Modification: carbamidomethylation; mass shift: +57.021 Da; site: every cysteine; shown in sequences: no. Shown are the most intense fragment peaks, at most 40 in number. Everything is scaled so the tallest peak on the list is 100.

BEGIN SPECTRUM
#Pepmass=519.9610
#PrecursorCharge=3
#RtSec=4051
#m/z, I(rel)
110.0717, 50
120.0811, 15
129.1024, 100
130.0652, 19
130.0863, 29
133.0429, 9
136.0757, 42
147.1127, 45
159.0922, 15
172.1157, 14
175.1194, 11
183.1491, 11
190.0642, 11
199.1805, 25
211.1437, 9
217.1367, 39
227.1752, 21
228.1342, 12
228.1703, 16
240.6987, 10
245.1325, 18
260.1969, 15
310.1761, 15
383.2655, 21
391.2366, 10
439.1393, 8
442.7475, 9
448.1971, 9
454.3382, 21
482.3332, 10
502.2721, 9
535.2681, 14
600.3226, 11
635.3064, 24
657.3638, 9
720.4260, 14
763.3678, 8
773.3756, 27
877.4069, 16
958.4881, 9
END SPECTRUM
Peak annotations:
ion	m/z
y_1-18	129.1024
y_1-17	130.0863
y_1	147.1127
b_2-17	211.1437
b_2	228.1703
y_2	260.1969
y_3	391.2366
b_4	454.3382
y_4-18	502.2721
y_5	635.3064
y_6	763.3678
y_7	877.4069
Candidate peptides:
#1 VKLLVQNQDEMLK (confidence 99%)
Formula: C68H120N18O21S; Backbone bonds with an ion: 8 of 12; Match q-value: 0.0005; Residues whose order the peaks leave open: V1-K2, V5-Q6, D9-E10

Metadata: This sample is of Nematostella vectensis origin. Proteolysis: trypsin. For these measurements the instrument was Q Exactive and fragmentation was done by HCD.